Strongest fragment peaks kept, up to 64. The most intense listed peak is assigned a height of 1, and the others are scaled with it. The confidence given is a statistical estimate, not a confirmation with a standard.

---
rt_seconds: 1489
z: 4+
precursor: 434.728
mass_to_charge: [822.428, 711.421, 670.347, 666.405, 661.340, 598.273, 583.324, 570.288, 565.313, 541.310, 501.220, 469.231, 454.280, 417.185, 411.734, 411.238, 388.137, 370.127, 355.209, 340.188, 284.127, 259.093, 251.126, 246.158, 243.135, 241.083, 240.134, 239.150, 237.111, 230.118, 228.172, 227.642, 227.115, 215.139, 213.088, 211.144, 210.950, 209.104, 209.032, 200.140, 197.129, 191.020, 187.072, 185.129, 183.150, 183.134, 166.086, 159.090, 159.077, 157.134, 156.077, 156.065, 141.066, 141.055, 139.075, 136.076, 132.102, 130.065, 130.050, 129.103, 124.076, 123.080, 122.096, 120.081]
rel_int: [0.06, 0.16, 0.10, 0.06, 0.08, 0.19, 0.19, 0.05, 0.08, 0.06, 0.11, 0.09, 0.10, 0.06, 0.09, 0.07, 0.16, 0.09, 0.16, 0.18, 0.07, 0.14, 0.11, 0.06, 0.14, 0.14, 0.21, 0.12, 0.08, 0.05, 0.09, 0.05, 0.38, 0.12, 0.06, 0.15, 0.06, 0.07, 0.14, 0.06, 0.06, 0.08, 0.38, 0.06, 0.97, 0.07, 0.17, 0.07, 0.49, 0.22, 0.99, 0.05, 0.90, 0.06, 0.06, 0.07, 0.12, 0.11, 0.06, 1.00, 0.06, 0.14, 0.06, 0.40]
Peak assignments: y1 156.077; y2 227.115; y3 355.209; y4 454.280; y4^2+ 227.642; y5 583.324; y6 711.421; y9^2+ 541.310; y11^2+ 670.347; b2 187.072; b3 284.127; y2-H2O 209.104; y5-H2O 565.313; y7-H2O^2+ 411.238; y7-NH3^2+ 411.734; y11-H2O^2+ 661.340; a2 159.077; int PIE 340.188; int EEE-H2O 370.127; int EEE 388.137; int PIEE 469.231; int IEEE 501.220; int PIEEE 598.273
Interpretation: ADPIEEEIQKEVKAH (99%)
Monoisotopic mass: 1734.8788 Da; Intensity explained: 39%; Backbone bonds with an ion: 10 of 14; Protein's organism: Nitrospira moscoviensis; Observed mass: 1734.883 Da; Cleavage: one end was not made by the enzyme

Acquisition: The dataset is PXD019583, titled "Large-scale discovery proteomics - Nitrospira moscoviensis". Organism(s): Nitrospira moscoviensis. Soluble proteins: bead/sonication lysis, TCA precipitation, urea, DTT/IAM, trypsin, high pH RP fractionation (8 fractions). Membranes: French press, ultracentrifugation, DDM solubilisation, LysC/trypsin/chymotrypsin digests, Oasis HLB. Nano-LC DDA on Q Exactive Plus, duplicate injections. The sample: strain: M-1; genome: NZ_CP011801.1; material: cells; medium: NOB mineral salts medium with nitrite; setting: membrane bioreactor, steady state; extract: membrane protein fraction (DDM solubilised). Protein digestion was performed with chymotrypsin.